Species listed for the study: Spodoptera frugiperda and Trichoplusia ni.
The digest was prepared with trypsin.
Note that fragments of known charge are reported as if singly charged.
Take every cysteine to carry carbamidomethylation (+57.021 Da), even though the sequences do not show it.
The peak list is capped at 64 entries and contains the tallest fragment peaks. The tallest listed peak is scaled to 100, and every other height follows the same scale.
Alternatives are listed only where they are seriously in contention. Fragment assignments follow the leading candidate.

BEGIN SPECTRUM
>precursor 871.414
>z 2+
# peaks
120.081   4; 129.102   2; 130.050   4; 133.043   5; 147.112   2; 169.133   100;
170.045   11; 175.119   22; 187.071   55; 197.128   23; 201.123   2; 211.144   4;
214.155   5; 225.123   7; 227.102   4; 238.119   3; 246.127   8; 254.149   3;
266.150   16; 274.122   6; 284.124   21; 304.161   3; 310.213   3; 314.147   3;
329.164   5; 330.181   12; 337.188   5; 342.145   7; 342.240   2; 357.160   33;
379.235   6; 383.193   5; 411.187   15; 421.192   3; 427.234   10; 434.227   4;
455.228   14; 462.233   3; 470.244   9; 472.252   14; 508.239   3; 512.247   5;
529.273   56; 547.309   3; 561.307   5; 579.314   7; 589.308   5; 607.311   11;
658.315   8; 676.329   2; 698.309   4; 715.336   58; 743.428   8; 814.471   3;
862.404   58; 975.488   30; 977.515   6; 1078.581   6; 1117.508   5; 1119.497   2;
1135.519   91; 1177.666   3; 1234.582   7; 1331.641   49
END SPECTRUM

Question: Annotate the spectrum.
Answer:
y10: 1135.519
y7: 715.336
y8: 862.404
y5: 529.273
int. GE: 187.071
y12: 1331.641
int. PVC: 357.160
y9: 975.488
a2: 197.128
y1: 175.119
int. GEP: 284.124
b4: 411.187
y4: 472.252
y4-NH3: 455.228
b6: 607.311
int. PVCL: 470.244
int. CL-CO: 246.127
y6: 658.315
a6: 579.314
b2: 225.123
y11: 1234.582
int. CL: 274.122
y10-H2O: 1117.508
y5-NH3: 512.247
immonium C(cam): 133.043
a4: 383.193
immonium F: 120.081
y7-NH3: 698.309
int. EP: 227.102
y2: 304.161
a3: 254.149
int. CLF: 421.192
b5: 508.239

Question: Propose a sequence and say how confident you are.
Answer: {"[-17.0265]-QLGEPVCLFGEGPAER": "99%"}

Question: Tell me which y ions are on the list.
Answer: y1, y2, y4, y5, y6, y7, y8, y9, y10, y11 and y12.

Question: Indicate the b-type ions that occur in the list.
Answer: b2, b4, b5 and b6.

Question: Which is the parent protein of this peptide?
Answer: U4/U6 small nuclear ribonucleoprotein Prp4 (LOC118278859, A0A9R0E688, Spodoptera frugiperda), residues 99 to 114 (other genes whose proteins hold it: 2).

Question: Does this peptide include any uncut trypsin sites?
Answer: None present.